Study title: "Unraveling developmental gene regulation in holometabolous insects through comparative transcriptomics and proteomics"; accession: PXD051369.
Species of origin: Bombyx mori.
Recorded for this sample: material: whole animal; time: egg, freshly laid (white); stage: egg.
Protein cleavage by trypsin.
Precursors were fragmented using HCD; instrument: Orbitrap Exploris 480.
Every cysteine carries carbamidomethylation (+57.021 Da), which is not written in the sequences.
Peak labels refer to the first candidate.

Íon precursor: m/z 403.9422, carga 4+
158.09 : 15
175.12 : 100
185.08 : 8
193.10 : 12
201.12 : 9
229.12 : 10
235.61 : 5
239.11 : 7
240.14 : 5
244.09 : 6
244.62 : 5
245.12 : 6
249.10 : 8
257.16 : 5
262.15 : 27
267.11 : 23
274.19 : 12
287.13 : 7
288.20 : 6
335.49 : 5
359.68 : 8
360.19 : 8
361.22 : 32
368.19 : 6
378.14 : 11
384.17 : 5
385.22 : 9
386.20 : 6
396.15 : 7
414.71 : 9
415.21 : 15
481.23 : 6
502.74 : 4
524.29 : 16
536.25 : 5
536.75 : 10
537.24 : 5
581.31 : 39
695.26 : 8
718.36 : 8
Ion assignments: 175.12 y1 +R | 262.15 y2 +S | 361.22 y3 +V | 524.29 y4 +Y | 581.31 y5 +G | 718.36 y6 +H | 359.68 y6 2+ | 481.23 y8 2+ +DQ | 267.11 b2 +HE | 396.15 b3 +E | 384.17 b6 2+ +KQD | 158.09 y1-NH3 | 245.12 y2-NH3 | 414.71 y7-H2O 2+ | 415.21 y7-NH3 2+ | 536.25 y9-H2O 2+ | 536.75 y9-NH3 2+ | 249.10 b2-H2O | 378.14 b3-H2O | 239.11 a2 | 244.09 int(QD) | 257.16 int(KQ) | 368.19 int(EKQ-H2O) | 386.20 int(EKQ)
Best hit: HEEKQDQHGYVSR
Estimated confidence: 0.99
Modified residues: none; Precursor error: +0.4 ppm; Matched intensity: 76%; Bond coverage: 10 of 12; From protein: SHSP domain-containing protein (101736652, A0A8R1WFA8); Protein's organism: Bombyx mori; Measured neutral mass: 1611.740 Da; Residues the ladder does not order: H1-E2, K4-Q5